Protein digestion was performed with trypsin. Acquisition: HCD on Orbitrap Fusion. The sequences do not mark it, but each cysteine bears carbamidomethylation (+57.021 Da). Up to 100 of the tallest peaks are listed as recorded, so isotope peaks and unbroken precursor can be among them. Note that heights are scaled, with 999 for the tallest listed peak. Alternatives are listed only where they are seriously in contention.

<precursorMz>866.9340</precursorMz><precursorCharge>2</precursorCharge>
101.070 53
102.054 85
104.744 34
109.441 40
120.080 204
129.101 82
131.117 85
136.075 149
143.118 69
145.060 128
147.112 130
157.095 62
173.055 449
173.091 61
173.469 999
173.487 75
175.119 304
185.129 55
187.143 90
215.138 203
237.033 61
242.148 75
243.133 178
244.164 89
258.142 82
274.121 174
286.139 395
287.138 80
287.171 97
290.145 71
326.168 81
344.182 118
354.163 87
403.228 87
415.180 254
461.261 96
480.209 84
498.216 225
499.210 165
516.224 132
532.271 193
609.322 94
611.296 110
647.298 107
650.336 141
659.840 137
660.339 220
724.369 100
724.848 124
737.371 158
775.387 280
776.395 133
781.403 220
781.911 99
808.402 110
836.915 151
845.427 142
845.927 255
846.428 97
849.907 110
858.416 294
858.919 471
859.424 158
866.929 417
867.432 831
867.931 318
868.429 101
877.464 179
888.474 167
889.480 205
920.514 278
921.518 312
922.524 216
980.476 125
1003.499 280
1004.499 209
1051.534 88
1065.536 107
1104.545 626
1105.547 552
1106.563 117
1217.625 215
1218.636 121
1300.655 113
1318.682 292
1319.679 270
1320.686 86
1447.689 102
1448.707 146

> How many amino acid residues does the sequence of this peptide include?
Its length is 14 residues.

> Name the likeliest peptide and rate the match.
(+43.01)-ELETLTDLKDELDR (prob. 90%)

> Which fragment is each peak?
E immonium at 102.054, a1 at 145.060, b1 at 173.055, y1 at 175.119, int TL-CO at 187.143, int TL at 215.138, int LE at 243.133, a2 at 258.142, b2 at 286.139, y2 at 290.145, int LET-H2O at 326.168, int LET at 344.182, y3 at 403.228, b3 at 415.180, b4-H2O at 498.216, b4 at 516.224, y4 at 532.271, y10^2 at 609.322, b5-H2O at 611.296, y5 at 647.298, y11^2 at 659.840, y11^2 iso1 at 660.339, y12^2 at 724.369, y6 at 775.387, y6 iso1 at 776.395, precursor-NH3^2 at 858.416, precursor-NH3^2 iso1 at 858.919, precursor-NH3^2 iso2 at 859.424, precursor^2 at 866.929, precursor^2 iso1 at 867.432, precursor^2 iso2 at 867.931, precursor^2 iso3 at 868.429, y7 at 888.474, y8 at 1003.499, y8 iso1 at 1004.499, y9 at 1104.545, y9 iso1 at 1105.547, y10 at 1217.625, y10 iso1 at 1218.636, y11-H2O at 1300.655, y11 at 1318.682, y11 iso1 at 1319.679, y11 iso2 at 1320.686